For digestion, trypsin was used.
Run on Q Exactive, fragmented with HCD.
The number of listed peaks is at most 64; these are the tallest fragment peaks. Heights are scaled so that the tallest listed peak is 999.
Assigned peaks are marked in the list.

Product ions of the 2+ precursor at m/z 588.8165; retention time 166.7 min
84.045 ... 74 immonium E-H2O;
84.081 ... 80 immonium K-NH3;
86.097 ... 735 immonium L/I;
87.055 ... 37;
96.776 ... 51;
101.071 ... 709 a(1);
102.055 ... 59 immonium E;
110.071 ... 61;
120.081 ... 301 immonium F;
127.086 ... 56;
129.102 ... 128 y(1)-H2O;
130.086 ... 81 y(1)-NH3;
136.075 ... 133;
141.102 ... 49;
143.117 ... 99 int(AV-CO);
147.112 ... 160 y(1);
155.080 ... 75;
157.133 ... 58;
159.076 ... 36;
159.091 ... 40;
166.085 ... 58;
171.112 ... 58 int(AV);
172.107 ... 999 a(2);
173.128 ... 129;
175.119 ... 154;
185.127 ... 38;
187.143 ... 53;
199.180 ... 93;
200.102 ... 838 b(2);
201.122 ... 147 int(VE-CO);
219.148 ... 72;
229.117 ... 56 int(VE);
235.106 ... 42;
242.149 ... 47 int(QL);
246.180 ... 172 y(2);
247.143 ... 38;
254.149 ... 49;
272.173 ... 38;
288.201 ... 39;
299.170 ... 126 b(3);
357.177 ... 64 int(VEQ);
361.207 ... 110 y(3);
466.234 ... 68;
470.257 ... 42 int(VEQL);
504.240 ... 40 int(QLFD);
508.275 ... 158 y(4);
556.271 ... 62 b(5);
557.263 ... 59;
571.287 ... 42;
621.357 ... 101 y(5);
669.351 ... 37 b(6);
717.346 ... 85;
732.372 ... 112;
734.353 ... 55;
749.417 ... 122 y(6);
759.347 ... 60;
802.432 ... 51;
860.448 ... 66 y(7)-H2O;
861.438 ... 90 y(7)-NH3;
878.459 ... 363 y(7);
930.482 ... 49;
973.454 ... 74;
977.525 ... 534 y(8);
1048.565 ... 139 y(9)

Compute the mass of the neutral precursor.
A neutral mass of 1175.618 Da follows from (m/z − 1.00728) × 2.

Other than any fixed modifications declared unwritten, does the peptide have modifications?
Yes. To report: carbamidomethylation on the N-terminus.

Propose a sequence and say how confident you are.
1) (cam)-AAVEQLFDVK (probable, 85%)
2) anything else (unlikely, 15%)

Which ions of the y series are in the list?
y1, y2, y3, y4, y5, y6, y7, y8 and y9.